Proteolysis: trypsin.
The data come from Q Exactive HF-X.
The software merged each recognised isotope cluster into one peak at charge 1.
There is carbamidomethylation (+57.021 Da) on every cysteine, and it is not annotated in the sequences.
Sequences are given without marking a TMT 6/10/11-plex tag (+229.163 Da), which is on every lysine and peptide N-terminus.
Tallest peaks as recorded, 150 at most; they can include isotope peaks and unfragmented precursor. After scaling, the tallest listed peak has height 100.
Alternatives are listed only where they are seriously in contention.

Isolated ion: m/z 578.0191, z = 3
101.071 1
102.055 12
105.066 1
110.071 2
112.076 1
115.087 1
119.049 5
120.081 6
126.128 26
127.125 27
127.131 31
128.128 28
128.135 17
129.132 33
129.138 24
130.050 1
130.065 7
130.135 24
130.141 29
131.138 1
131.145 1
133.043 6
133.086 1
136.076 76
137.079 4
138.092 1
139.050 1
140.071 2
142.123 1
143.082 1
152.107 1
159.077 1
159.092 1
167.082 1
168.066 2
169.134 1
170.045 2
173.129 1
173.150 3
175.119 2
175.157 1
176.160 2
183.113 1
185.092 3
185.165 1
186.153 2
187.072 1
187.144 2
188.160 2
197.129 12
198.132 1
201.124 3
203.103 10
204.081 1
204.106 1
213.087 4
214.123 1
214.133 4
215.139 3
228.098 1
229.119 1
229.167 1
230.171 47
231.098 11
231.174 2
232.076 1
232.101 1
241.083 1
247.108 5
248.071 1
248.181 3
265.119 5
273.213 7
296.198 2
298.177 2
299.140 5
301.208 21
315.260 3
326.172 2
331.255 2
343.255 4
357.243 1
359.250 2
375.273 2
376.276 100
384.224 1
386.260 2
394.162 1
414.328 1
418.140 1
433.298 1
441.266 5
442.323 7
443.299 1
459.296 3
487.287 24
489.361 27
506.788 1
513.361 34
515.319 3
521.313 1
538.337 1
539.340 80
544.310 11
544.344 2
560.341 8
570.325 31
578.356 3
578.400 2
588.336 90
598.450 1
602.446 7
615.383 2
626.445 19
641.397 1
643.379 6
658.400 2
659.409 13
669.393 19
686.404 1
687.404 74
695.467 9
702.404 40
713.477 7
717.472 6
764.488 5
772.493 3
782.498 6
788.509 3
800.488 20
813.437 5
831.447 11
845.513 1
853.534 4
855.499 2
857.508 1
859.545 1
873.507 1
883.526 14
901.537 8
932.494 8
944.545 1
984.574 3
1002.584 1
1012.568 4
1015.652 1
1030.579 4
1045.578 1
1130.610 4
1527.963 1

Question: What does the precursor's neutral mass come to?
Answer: Mass (neutral) 1731.035 Da, computed as (m/z − 1.00728) × 3.

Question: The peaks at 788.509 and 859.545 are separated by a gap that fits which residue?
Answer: The gap is 71.036, which matches alanine (A), residue mass 71.037.

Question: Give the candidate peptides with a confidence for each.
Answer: IVAISCAADILK, 0.99

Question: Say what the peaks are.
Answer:
| m/z | ion |
|---|---|
| 126.128 | reporter ion |
| 127.125 | reporter ion |
| 127.131 | reporter ion |
| 128.128 | reporter ion |
| 128.135 | reporter ion |
| 129.132 | reporter ion |
| 129.138 | reporter ion |
| 130.135 | reporter ion |
| 130.141 | reporter ion |
| 131.138 | reporter ion |
| 131.145 | reporter ion |
| 133.043 | imm. C(cam) |
| 230.171 | tag ion |
| 231.174 | tag ion isotope |
| 315.260 | a1+ |
| 343.255 | b1+ |
| 359.250 | y1-NH3+ |
| 376.276 | y1+ |
| 414.328 | a2+ |
| 418.140 | internal-CAAD |
| 442.323 | b2+ |
| 489.361 | y2+ |
| 513.361 | b3+ |
| 598.450 | a4+ |
| 602.446 | y3+ |
| 626.445 | b4+ |
| 686.404 | y11-H2O++ |
| 695.467 | b5-H2O+ |
| 713.477 | b5+ |
| 717.472 | y4+ |
| 788.509 | y5+ |
| 845.513 | a6+ |
| 855.499 | b6-H2O+ |
| 859.545 | y6+ |
| 873.507 | b6+ |
| 944.545 | b7+ |
| 1130.610 | b9+ |

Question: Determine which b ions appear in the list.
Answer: b1, b2, b3, b4, b5, b6, b7 and b9.

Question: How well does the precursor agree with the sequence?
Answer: The error is -0.9 ppm, given a calculated m/z of 578.0196.

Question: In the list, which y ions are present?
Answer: y1, y2, y3, y4, y5 and y6.